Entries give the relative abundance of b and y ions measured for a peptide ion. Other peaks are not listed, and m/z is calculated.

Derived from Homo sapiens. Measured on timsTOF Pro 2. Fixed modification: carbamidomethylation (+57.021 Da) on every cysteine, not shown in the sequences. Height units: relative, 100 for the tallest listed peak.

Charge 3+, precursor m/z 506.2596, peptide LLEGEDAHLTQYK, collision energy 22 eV
(227.175, 8) "b2"
(310.176, 6) "y2"
(356.218, 5) "b3"
(395.216, 9) "y6²⁺"
(430.735, 6) "y7²⁺"
(438.235, 5) "y3"
(488.248, 8) "y8²⁺"
(539.282, 8) "y4"
(540.272, 5) "b10²⁺"
(552.770, 11) "y9²⁺"
(581.280, 37) "y10²⁺"
(645.802, 100) "y11²⁺"
(652.366, 9) "y5"
(657.309, 3) "b6"
(685.833, 5) "b12²⁺"
(702.344, 35) "y12²⁺"
(789.425, 8) "y6"
(860.462, 6) "y7"
(865.405, 4) "b8"
(975.489, 3) "y8"
(978.489, 4) "b9"
(1104.532, 2) "y9"
(1161.553, 3) "y10"
(1290.596, 3) "y11"

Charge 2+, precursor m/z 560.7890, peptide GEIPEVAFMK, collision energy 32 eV
(397.208, 35) "b4"
(425.222, 39) "y3"
(496.259, 32) "y4"
(724.370, 51) "y6"
(821.423, 100) "y7"
(934.507, 3) "y8"
(974.465, 42) "b9"

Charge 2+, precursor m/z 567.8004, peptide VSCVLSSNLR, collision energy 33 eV
(288.203, 28) "y2"
(347.138, 20) "b3"
(446.207, 45) "b4"
(489.278, 38) "y4"
(559.291, 38) "b5"
(576.310, 71) "y5"
(689.394, 100) "y6"
(788.462, 62) "y7"
(948.493, 61) "y8"
(1035.525, 55) "y9"

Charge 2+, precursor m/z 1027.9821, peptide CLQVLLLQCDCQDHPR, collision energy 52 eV
(272.172, 31) "y2"
(402.181, 100) "b3"
(409.231, 31) "y3"
(501.249, 53) "b4"
(524.258, 26) "y4"
(614.333, 31) "b5"
(652.316, 57) "y5"
(727.417, 15) "b6"
(812.347, 20) "y6"
(1215.463, 23) "y9"
(1441.631, 9) "y11"

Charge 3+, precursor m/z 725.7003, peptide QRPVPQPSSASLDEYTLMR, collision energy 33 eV
(481.288, 38) "b4"
(682.352, 46) "b13²⁺"
(683.354, 19) "y5"
(706.399, 32) "b6"
(735.351, 100) "y13²⁺"
(812.397, 28) "y6"
(847.906, 38) "y15²⁺"
(890.484, 17) "b8"
(927.424, 25) "y7"
(1040.508, 14) "y8"
(1048.553, 26) "b10"
(1198.577, 42) "y10"
(1372.641, 19) "y12"

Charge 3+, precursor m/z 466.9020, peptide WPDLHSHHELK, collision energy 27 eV
(389.239, 42) "y3"
(526.298, 71) "y4"
(558.283, 80) "y9²⁺"
(606.810, 64) "y10²⁺"
(750.389, 100) "y6"
(887.448, 14) "y7"

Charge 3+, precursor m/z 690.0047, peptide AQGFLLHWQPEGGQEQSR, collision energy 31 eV
(390.210, 37) "y3"
(494.228, 86) "y9²⁺"
(517.277, 88) "b5"
(519.252, 47) "y4"
(541.283, 39) "b9²⁺"
(654.330, 63) "b11²⁺"
(704.332, 5) "y6"
(719.827, 39) "y12²⁺"
(761.354, 100) "y7"
(767.420, 52) "b7"
(776.369, 46) "y13²⁺"
(832.911, 37) "y14²⁺"
(890.396, 10) "y8"
(934.956, 60) "y16²⁺"
(953.499, 29) "b8"
(987.449, 60) "y9"
(1081.558, 75) "b9"
(1115.508, 40) "y10"
(1301.587, 35) "y11"

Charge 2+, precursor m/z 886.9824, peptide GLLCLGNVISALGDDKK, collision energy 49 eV
(275.208, 60) "y2"
(390.235, 98) "y3"
(444.228, 92) "b4"
(505.262, 82) "y4"
(557.312, 49) "b5"
(562.283, 87) "y5"
(614.333, 69) "b6"
(675.367, 100) "y6"
(728.376, 52) "b7"
(746.404, 74) "y7"
(827.444, 95) "b8"
(833.436, 81) "y8"
(940.528, 70) "b9"
(946.520, 34) "y9"
(1045.589, 47) "y10"
(1159.632, 40) "y11"
(1216.653, 63) "y12"
(1329.737, 59) "y13"
(1489.768, 26) "y14"
(1602.852, 10) "y15"
(1626.852, 33) "b16"